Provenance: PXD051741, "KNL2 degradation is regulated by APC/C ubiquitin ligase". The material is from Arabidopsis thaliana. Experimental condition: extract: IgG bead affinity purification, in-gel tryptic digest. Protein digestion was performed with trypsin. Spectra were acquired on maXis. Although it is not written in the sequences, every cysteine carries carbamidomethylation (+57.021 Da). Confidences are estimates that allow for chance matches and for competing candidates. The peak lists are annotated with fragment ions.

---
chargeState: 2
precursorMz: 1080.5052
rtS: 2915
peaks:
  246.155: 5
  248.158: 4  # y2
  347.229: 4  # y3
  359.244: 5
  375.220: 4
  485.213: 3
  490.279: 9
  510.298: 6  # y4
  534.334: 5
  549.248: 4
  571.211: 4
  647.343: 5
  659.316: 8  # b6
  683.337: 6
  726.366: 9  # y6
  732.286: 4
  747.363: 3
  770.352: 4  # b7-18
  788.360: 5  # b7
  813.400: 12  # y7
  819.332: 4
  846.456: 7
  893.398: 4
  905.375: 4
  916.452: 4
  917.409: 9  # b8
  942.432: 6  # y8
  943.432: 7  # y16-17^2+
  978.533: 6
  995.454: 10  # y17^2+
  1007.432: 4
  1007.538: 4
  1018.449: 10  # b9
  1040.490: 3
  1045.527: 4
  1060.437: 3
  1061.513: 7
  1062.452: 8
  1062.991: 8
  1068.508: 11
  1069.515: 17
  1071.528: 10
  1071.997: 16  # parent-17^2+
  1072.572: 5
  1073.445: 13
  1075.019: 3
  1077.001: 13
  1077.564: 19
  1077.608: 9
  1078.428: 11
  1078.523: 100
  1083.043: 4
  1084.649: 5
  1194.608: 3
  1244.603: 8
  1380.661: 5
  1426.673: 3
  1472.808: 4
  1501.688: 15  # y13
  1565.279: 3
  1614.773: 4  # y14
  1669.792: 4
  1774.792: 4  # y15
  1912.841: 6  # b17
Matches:
1) GLSQCLEETSLESSEYVTK	99%
Modifications: only the fixed ones; Calculated monoisotopic mass: 2158.9940 Da; Matched intensity: 27%; Neutral mass: 2158.996 Da; Order not fixed by the main ion series: G1-L2, S3-Q4, S10-L11, S14-E15, T18-K19